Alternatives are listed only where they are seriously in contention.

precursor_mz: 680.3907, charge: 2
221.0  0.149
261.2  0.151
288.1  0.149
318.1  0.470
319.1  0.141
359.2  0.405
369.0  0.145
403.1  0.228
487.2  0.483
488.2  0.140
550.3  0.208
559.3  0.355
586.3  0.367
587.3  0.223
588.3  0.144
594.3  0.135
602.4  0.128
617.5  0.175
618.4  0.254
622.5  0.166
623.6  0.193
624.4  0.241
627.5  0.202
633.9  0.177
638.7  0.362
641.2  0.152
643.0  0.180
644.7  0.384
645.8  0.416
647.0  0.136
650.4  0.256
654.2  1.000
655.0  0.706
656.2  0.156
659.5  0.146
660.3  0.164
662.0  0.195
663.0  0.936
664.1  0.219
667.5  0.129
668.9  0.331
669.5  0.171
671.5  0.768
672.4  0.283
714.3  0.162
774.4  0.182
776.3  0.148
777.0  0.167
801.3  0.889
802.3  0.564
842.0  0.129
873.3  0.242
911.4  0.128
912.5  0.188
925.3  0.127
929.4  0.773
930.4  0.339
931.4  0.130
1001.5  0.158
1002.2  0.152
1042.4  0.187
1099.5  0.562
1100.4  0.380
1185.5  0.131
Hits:
- IFGLQSQVQALR, 99%
Elemental formula: C61H102N18O17; Calculated monoisotopic mass: 1358.7670 Da; Precursor mass error: -0.1 ppm; Matched intensity: 47%; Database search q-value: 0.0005; Order not fixed by the main ion series: I1-F2
Peak labels: {"b2": 261.2, "y2": 288.1, "b3": 318.1, "y3": 359.2, "a4": 403.1, "y4": 487.2, "y4 iso1": 488.2, "y10++": 550.3, "b5": 559.3, "y5": 586.3, "prec-H2O++": 671.5, "y6": 714.3, "b7": 774.4, "y7": 801.3, "y7 iso1": 802.3, "b8": 873.3, "y8-H2O": 911.4, "y8-NH3": 912.5, "y8": 929.4, "y8 iso1": 930.4, "b9": 1001.5, "y9": 1042.4, "y10": 1099.5, "y10 iso1": 1100.4, "b11": 1185.5}

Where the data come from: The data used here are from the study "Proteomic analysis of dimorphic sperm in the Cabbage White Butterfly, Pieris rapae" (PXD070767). Sample source (organism): Pieris rapae rapae. The enzyme used for digestion was trypsin. Tandem mass spectra were obtained on Orbitrap Fusion Lumos by means of CID fragmentation. Expect fragment mass errors of up to 0.5 m/z.